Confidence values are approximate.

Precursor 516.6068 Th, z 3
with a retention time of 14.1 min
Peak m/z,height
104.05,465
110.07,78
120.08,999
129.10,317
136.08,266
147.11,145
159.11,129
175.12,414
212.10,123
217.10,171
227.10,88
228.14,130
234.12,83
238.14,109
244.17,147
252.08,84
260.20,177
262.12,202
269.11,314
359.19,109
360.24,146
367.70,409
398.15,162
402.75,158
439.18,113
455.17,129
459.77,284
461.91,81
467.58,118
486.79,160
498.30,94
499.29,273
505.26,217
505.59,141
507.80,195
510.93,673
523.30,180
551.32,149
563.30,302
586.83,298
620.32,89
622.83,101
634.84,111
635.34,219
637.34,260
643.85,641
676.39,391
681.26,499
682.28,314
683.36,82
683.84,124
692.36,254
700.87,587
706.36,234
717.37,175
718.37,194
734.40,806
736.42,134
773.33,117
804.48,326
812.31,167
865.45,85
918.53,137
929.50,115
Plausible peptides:
1) FNNAELRVESGRR [99%]
Formula: C64H106N24O21 | Mass error: +1.4 ppm | Share of listed intensity explained: 34% | Backbone bonds with an ion: 7 of 12 | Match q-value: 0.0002 | Stretches of unproven order: L6-E9, S10-R12
Assignments: 120.08 (Imm-F) | 175.12 (y1) | 234.12 (a2) | 238.14 (y4^2) | 262.12 (b2) | 467.58 (y12^3) | 486.79 (y8^2) | 498.30 (int(ELRV)) | 510.93 (parent-NH3^3) | 551.32 (y9^2) | 586.83 (y10^2) | 634.84 (y11-H2O^2) | 635.34 (y11-NH3^2) | 643.85 (y11^2) | 692.36 (y12-NH3^2) | 700.87 (y12^2)
Probably co-isolated: MHEGPEMPNYGKR, charge 3, m/z 515.90; its peaks: 269.11 (b2) | 360.24 (y3) | 398.15 (b3) | 455.17 (b4) | 523.30 (y4) | 637.34 (y5) | 681.26 (b6) | 734.40 (y6) | 812.31 (b7)

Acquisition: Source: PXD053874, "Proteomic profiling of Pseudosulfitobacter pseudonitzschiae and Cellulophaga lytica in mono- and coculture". Organisms in this study: Cellulophaga lytica and Pseudosulfitobacter pseudonitzschiae. Conditions of this sample: material: cells from agar colonies; medium: RMAR agar (1.2% agar). The proteins underwent trypsin digestion. Which instrument and fragmentation? Orbitrap Exploris 480 and HCD.